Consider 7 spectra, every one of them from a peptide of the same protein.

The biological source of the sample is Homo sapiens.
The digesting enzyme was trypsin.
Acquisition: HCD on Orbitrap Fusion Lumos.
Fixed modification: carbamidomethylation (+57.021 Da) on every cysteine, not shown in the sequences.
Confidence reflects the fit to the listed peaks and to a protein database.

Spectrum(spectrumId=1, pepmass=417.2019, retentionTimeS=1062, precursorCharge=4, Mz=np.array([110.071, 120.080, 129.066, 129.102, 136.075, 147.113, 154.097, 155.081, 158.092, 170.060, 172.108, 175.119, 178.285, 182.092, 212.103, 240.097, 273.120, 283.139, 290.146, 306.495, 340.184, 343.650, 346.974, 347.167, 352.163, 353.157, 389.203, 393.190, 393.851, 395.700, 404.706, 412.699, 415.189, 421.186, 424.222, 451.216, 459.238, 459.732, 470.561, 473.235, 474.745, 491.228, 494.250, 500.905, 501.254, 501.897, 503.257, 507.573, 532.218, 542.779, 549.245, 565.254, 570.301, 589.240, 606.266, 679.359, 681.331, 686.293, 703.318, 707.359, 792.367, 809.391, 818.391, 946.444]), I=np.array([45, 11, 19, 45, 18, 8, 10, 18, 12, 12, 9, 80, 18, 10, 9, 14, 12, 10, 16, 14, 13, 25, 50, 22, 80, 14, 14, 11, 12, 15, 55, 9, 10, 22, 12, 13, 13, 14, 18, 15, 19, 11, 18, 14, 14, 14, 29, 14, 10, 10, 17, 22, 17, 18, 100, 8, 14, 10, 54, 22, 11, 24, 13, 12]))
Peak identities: 606.266 is y(5), 175.119 is y(1), 352.163 is y(6)++, 404.706 is b(7)-H2O++, 703.318 is y(6), 110.071 is imm. H, 343.650 is y(6)-NH3++, 809.391 is b(7)-NH3, 421.186 is y(3), 589.240 is y(5)-NH3, 155.081 is internal PG, 470.561 is y(12)+++, 549.245 is y(4), 290.146 is y(2), 473.235 is b(8)-H2O++, 240.097 is b(2)-NH3, 273.120 is y(2)-NH3, 946.444 is b(8)-NH3, 158.092 is y(1)-NH3, 532.218 is y(4)-NH3, 283.139 is internal PGQ, 686.293 is y(6)-NH3, 412.699 is precursor-H2O++++
Proposed peptide: QQGLRQDHPGQMDR (prob. 99%)

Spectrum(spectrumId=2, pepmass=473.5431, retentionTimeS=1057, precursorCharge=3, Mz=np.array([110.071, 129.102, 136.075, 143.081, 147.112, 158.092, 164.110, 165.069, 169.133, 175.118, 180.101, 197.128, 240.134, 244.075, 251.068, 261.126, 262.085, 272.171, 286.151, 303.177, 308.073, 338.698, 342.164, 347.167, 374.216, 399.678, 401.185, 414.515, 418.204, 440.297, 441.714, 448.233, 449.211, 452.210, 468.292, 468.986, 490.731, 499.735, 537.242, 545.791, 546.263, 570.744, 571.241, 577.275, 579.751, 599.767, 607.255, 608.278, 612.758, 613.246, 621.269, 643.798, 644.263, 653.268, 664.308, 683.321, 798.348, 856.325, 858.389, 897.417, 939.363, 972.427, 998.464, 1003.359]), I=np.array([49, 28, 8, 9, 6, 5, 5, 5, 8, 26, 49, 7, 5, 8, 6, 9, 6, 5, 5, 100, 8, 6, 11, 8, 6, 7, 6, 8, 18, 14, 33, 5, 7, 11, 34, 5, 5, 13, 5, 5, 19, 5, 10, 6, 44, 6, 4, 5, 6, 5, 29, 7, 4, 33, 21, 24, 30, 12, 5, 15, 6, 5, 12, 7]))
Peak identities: 303.177 is y(2), 110.071 is imm. H, 579.751 is y(9)++, 653.268 is y(10)++, 798.348 is y(6), 621.269 is b(5), 175.118 is y(1), 683.321 is y(5), 546.263 is y(4), 418.204 is y(3), 897.417 is y(7), 499.735 is y(8)++, 998.464 is y(8), 342.164 is y(5)++, 452.210 is precursor-CH4SO+++, 571.241 is y(9)-NH3++, 261.126 is b(2), 308.073 is internal M[+15.9949]C, 244.075 is internal CT-H2O, 399.678 is y(6)++, 197.128 is b(2)-CH4SO, 449.211 is y(7)++, 262.085 is internal CT, 158.092 is y(1)-NH3, 286.151 is y(2)-NH3, 570.744 is y(9)-H2O++, 490.731 is y(8)-H2O++, 644.263 is y(10)-H2O++
Proposed peptide: IM[+15.9949]CTVDHQDQR (prob. 99%)

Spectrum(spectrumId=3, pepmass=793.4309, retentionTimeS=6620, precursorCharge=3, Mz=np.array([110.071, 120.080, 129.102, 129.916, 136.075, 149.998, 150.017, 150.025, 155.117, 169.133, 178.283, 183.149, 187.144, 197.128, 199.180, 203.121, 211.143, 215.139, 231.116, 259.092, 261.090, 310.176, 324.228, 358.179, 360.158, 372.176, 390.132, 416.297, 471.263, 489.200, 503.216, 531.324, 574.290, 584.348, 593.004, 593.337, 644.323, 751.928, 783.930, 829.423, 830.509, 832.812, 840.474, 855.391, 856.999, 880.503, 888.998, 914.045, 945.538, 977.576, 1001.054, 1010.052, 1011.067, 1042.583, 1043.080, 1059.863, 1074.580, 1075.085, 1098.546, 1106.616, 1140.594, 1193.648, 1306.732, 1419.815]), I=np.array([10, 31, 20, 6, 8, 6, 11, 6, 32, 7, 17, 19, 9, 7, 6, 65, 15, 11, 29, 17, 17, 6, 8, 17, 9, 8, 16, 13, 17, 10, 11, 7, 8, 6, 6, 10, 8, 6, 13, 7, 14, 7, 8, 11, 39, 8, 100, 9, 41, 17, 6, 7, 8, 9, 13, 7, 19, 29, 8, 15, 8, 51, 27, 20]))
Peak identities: 888.998 is y(15)++, 203.121 is a(2), 1193.648 is y(10), 945.538 is y(16)++, 856.999 is y(15)-CH4SO++, 120.080 is imm. F, 231.116 is b(2), 1075.085 is y(18)++ isotope, 1306.732 is y(11), 1419.815 is y(12), 1074.580 is y(18)++, 183.149 is internal LP-CO, 261.090 is internal ME, 471.263 is internal LPLM[+15.9949], 358.179 is internal PLM[+15.9949], 977.576 is y(8), 259.092 is internal EE, 390.132 is internal MEE, 1106.616 is y(9), 211.143 is internal LP, 830.509 is y(7), 783.930 is y(13)++, 416.297 is y(3), 1043.080 is y(18)-CH4SO++ isotope, 503.216 is internal MEEL, 489.200 is b(4), 360.158 is b(3), 1042.583 is y(18)-CH4SO++, 840.474 is y(14)++, 324.228 is internal LPL, 372.176 is internal EEL, 531.324 is y(4), 1010.052 is y(17)++, 1001.054 is y(17)-H2O++, 751.928 is y(13)-CH4SO++, 584.348 is internal PLM[+15.9949]LL
Proposed peptide: VMEELPLM[+15.9949]LLSEFSLVDKLR (prob. 99%)

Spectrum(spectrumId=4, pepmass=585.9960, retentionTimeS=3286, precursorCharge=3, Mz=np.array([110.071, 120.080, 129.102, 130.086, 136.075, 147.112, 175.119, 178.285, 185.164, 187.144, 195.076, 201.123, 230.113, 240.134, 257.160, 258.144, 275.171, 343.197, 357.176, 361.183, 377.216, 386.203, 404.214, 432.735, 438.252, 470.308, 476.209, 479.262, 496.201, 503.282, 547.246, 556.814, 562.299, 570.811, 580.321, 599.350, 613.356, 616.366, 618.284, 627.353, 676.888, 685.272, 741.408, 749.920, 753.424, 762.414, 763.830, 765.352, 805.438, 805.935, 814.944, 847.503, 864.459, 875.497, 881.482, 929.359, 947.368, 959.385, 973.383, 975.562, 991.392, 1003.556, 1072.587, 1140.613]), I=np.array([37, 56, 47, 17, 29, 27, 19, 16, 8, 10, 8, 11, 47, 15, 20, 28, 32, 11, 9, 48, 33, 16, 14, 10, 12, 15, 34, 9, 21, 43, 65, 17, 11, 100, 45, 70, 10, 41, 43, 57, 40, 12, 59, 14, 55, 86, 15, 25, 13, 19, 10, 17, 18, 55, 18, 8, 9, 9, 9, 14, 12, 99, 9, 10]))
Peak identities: 570.811 is b(9)++, 1003.556 is b(8), 762.414 is b(6), 599.350 is b(5), 741.408 is b(12)++, 627.353 is b(10)++, 875.497 is b(7), 753.424 is y(6), 129.102 is y(1)-H2O, 580.321 is precursor-NH3+++, 503.282 is y(4), 616.366 is y(5), 676.888 is b(11)++, 110.071 is imm. H, 377.216 is y(6)++, 275.171 is y(2), 136.075 is imm. Y, 258.144 is y(2)-NH3, 147.112 is y(1), 257.160 is y(2)-H2O, 805.935 is b(13)++ isotope, 881.482 is y(7), 864.459 is y(7)-NH3, 130.086 is y(1)-NH3, 847.503 is a(7), 386.203 is y(3)-H2O, 470.308 is b(4), 404.214 is y(3), 975.562 is a(8), 805.438 is b(13)++, 438.252 is b(7)++, 201.123 is internal TV, 562.299 is b(9)-NH3++, 1140.613 is b(9), 432.735 is y(7)-NH3++, 479.262 is internal HIVE, 357.176 is internal VEQ
Proposed peptide: RITVEYLQHIVEQK (prob. 99%)

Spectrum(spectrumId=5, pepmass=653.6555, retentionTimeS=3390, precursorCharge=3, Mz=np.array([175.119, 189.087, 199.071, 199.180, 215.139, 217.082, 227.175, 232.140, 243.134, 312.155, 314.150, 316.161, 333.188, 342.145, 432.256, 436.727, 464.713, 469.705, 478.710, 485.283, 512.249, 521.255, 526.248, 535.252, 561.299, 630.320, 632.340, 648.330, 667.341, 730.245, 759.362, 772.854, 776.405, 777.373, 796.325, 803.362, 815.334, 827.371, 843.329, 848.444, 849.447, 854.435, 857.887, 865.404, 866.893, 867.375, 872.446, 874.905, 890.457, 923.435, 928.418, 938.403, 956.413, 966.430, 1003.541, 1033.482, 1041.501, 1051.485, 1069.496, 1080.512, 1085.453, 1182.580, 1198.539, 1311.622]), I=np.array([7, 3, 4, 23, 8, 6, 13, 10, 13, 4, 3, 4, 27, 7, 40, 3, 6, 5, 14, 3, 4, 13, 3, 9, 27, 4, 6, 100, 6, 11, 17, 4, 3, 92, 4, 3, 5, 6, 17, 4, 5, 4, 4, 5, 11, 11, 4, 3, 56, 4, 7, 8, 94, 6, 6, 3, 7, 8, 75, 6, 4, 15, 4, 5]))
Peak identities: 648.330 is y(6), 956.413 is b(8), 777.373 is y(7), 1069.496 is b(9), 890.457 is y(8), 432.256 is y(4), 333.188 is y(3), 561.299 is y(5), 199.180 is a(2), 759.362 is y(7)-H2O, 1182.580 is b(10), 478.710 is b(8)++, 243.134 is internal EI, 227.175 is b(2), 866.893 is y(15)++, 232.140 is y(2), 535.252 is b(9)++, 1051.485 is b(9)-H2O, 215.139 is internal LT, 938.403 is b(8)-H2O, 1041.501 is a(9), 928.418 is a(8), 175.119 is y(1), 827.371 is b(7), 217.082 is internal ES, 1003.541 is y(9), 667.341 is b(6), 469.705 is b(8)-H2O++, 1311.622 is b(11), 630.320 is y(6)-H2O, 923.435 is y(16)++, 872.446 is y(8)-H2O, 772.854 is y(13)++, 857.887 is y(15)-H2O++, 316.161 is y(3)-NH3, 199.071 is internal ES-H2O, 189.087 is internal TS, 436.727 is y(8)-H2O++, 526.248 is b(9)-H2O++
Proposed peptide: LLTSHDCEILESEVTGR (prob. 99%)

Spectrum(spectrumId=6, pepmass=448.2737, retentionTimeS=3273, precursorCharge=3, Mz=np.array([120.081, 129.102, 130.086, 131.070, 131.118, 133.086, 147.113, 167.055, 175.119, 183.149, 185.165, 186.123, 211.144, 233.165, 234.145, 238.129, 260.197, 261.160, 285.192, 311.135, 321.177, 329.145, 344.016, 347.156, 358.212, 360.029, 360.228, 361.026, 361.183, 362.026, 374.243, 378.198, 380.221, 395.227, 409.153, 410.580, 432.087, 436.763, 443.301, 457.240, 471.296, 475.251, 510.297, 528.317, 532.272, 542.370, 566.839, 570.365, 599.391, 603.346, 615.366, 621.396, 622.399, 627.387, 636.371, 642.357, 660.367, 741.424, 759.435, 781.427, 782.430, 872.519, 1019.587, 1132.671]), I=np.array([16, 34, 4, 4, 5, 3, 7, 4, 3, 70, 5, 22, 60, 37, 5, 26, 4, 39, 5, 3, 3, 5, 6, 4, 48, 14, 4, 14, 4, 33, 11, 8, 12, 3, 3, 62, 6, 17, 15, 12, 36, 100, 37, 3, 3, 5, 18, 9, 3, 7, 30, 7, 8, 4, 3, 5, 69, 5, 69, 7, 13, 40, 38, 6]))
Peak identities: 475.251 is y(5), 183.149 is a(2), 660.367 is y(7), 759.435 is y(8), 410.580 is y(12)+++, 211.144 is b(2), 358.212 is internal PLF, 872.519 is y(9), 261.160 is internal LF, 1019.587 is y(10), 233.165 is internal LF-CO, 510.297 is y(10)++, 471.296 is b(4), 129.102 is y(1)-H2O, 615.366 is y(12)++, 238.129 is y(5)++, 186.123 is internal GK, 566.839 is y(11)++, 436.763 is y(9)++, 120.081 is imm. F, 443.301 is a(4), 457.240 is y(5)-H2O, 380.221 is y(8)++, 374.243 is internal LFL, 570.365 is internal PLFLV, 378.198 is y(4), 603.346 is y(6), 147.113 is y(1), 1132.671 is y(11), 285.192 is internal VGK, 642.357 is y(7)-H2O, 234.145 is y(2), 329.145 is internal PGSS, 741.424 is y(8)-H2O, 130.086 is y(1)-NH3, 360.228 is internal FLV, 627.387 is internal PLFLVG, 321.177 is y(3)
Proposed peptide: IPLFLVGKPGSSK (prob. 99%)

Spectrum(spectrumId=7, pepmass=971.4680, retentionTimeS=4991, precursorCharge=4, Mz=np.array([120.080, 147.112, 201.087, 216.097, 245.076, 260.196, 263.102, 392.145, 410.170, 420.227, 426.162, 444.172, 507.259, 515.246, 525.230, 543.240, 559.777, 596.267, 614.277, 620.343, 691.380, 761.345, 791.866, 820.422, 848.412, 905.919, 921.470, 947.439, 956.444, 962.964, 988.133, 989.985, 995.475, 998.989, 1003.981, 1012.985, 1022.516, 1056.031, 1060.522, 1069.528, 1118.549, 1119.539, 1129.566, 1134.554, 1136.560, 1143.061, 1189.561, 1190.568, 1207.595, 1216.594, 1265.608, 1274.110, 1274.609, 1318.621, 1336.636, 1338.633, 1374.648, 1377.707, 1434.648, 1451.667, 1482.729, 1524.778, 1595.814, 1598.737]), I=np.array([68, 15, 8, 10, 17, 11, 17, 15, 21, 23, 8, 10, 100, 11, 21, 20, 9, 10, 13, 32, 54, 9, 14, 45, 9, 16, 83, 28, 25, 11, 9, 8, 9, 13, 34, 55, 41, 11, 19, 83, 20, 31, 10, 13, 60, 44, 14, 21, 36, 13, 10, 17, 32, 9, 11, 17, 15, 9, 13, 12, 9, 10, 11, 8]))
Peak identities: 507.259 is y(4), 1069.528 is b(19)++, 921.470 is y(8), 120.080 is imm. F, 1136.560 is y(10), 1012.985 is b(18)++, 691.380 is y(6), 820.422 is y(7), 1143.061 is b(20)++, 1022.516 is y(9), 1207.595 is y(11), 1003.981 is b(18)-H2O++, 1274.609 is y(22)-H2O++, 620.343 is y(5), 1119.539 is y(10)-NH3, 947.439 is b(17)-H2O++, 956.444 is b(17)++, 420.227 is y(3), 1190.568 is y(11)-NH3, 525.230 is b(5)-H2O, 410.170 is internal FFD, 1118.549 is y(10)-H2O, 543.240 is b(5), 1060.522 is b(19)-H2O++, 245.076 is internal DE, 1274.110 is b(22)++, 1338.633 is b(23)++, 263.102 is internal FD, 905.919 is b(16)++, 392.145 is internal FDE, 147.112 is y(1), 791.866 is b(14)++, 1216.594 is b(21)++, 1434.648 is y(13)-NH3, 1134.554 is b(20)-NH3++, 614.277 is b(6), 1451.667 is y(13), 515.246 is a(5), 260.196 is y(2), 1336.636 is y(12), 444.172 is b(4), 216.097 is internal NT, 596.267 is b(6)-H2O, 761.345 is b(7), 1318.621 is y(12)-H2O, 848.412 is b(15)++, 559.777 is y(10)-H2O++, 988.133 is b(26)+++, 201.087 is b(2), 426.162 is b(4)-H2O, 1598.737 is y(14)
Proposed peptide: EAENVAFANKDQHQLDTILFFDEANTTEAISCIK (prob. 99%)

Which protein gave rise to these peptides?
E3 ubiquitin-protein ligase RNF213 (RNF213, Q63HN8).